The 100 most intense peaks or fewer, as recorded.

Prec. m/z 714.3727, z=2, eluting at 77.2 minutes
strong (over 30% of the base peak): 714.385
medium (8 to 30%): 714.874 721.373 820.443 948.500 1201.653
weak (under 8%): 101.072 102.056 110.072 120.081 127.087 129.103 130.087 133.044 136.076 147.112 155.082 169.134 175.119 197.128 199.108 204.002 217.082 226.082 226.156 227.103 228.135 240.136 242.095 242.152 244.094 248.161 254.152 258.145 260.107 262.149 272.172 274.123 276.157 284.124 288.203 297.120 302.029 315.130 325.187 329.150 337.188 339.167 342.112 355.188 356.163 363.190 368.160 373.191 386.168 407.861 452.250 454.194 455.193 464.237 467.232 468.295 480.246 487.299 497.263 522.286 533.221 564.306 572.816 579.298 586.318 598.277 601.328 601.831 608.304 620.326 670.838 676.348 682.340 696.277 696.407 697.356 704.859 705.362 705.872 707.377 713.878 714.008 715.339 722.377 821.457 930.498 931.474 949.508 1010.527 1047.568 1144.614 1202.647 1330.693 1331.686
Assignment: PEGPVQVTGVTSEK
Confidence: very high
Calculated mass: 1426.7304 Da | Precursor mass error: +0.3 ppm | Share of listed intensity explained: 38% | Backbone bonds with an ion: 12 of 13 | From protein: Titin (TTN, Q8WZ42) | Taxon: Homo sapiens
Peak assignments: 101.072 = imm(Q), 102.056 = imm(E), 127.087 = int(GP-CO), 129.103 = y1-H2O, 130.087 = y1-NH3, 147.112 = y1, 155.082 = int(GP), 169.134 = int(PV-CO), 197.128 = int(PV), 199.108 = a2, 217.082 = int(SE), 227.103 = b2, 228.135 = int(VQ), 254.152 = int(GPV), 258.145 = y2-H2O, 276.157 = y2, 284.124 = b3, 325.187 = int(PVQ), 363.190 = y3, 452.250 = a5, 464.237 = y4, 480.246 = b5, 564.306 = y11-NH3^2, 572.816 = y11^2, 601.328 = y12^2, 601.831 = y12^2 13C, 608.304 = b6, 620.326 = y6, 705.362 = prec-H2O^2, 707.377 = b7, 721.373 = y7, 722.377 = y7 13C, 820.443 = y8, 930.498 = y9-H2O, 931.474 = y9-NH3, 948.500 = y9, 949.508 = y9 13C, 1047.568 = y10, 1144.614 = y11, 1201.653 = y12, 1202.647 = y12 13C, 1330.693 = y13, 1331.686 = y13 13C

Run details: The biological material was derived from Homo sapiens. Recorded for this sample: run type: pooled QC; method: Q Exactive HF-X, label-free data-dependent acquisition, unfractionated. Protease for the digest: trypsin. Fragment ions were generated by HCD.